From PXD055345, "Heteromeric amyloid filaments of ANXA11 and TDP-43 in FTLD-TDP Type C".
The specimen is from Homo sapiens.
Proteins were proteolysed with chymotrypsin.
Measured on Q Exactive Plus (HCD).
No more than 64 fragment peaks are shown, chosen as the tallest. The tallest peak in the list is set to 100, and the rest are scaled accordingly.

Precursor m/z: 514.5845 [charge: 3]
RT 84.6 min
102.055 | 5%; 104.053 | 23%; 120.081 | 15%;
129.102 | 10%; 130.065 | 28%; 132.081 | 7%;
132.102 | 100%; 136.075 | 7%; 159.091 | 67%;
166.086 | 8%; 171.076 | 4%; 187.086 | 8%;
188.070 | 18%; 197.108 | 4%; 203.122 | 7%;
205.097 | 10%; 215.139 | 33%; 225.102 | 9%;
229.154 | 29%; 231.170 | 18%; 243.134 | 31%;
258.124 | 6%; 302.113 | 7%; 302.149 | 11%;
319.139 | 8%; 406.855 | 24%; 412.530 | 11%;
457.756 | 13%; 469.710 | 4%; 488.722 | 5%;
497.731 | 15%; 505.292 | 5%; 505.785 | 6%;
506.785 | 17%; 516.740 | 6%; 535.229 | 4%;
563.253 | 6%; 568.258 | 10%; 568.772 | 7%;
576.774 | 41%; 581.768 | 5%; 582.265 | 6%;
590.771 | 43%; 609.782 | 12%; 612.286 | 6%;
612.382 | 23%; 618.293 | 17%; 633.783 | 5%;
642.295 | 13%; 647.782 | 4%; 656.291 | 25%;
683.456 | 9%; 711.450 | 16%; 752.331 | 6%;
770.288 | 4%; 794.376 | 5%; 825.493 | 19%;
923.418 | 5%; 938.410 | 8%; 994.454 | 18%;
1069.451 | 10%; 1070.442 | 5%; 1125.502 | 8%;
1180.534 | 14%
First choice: LENGKHDEAWMVL
Confidence: 0.99
Molecular formula: C68H104N18O21S; Precursor error: -1.8 ppm; Explained intensity: 46%; Cleavages seen: 7 of 12; Protein's organism: Homo sapiens; Order not shown by the fragments: L1-E2, N3-D7
Marked peaks:
132.10: y1
159.09: Imm-W
590.77: b10^2
215.14: a2
243.13: b2
656.29: b11^2
104.05: Imm-M
231.17: y2
994.45: b9
497.73: b9^2
1180.53: b10
258.12: int(AW)
582.27: b10-18^2 M+1
794.38: b7
488.72: b9-18^2
581.77: b10-18^2
923.42: b8
102.06: Imm-E
647.78: b11-17^2